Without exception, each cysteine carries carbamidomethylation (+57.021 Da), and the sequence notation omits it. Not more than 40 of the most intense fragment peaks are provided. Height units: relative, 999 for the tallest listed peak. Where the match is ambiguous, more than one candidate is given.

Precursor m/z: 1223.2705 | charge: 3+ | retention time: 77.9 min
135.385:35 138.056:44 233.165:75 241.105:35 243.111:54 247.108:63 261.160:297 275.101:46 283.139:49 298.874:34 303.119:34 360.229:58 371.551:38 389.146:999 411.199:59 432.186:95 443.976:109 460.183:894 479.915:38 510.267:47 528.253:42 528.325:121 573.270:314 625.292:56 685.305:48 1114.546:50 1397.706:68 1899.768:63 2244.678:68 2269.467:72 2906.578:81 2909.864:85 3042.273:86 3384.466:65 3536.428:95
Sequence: [Gln->pyro-Glu]-QYNAIEATAPANQVDVLLFNDFHGNVAEDARPGK (confidence 0.60)
Precursor neutral mass: 3666.790 Da
Identified fragments:
135.385 35 none
138.056 44 none
233.165 75 internal LF-CO
241.105 35 none
243.111 54 internal NQ
247.108 63 a_2
261.160 297 internal LF
275.101 46 b_2
283.139 49 internal PAN
298.874 34 none
303.119 34 none
360.229 58 none
371.551 38 none
389.146 999 b_3
411.199 59 internal PANQ
432.186 95 a_4
443.976 109 none
460.183 894 b_4
479.915 38 none
510.267 47 internal PANQV
528.253 42 none
528.325 121 y_5
573.270 314 b_5
625.292 56 internal PANQVD
685.305 48 none
1114.546 50 none
1397.706 68 y_13
1899.768 63 none
2244.678 68 none
2269.467 72 none
2906.578 81 none
2909.864 85 none
3042.273 86 none
3384.466 65 none
3536.428 95 none

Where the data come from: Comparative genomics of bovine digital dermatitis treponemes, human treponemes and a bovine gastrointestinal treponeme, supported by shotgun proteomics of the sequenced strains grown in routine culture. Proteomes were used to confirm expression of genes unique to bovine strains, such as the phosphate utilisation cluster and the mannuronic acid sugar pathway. Sample conditions: material: cell pellet. Proteolytic enzyme: trypsin. For these measurements the instrument was Q Exactive.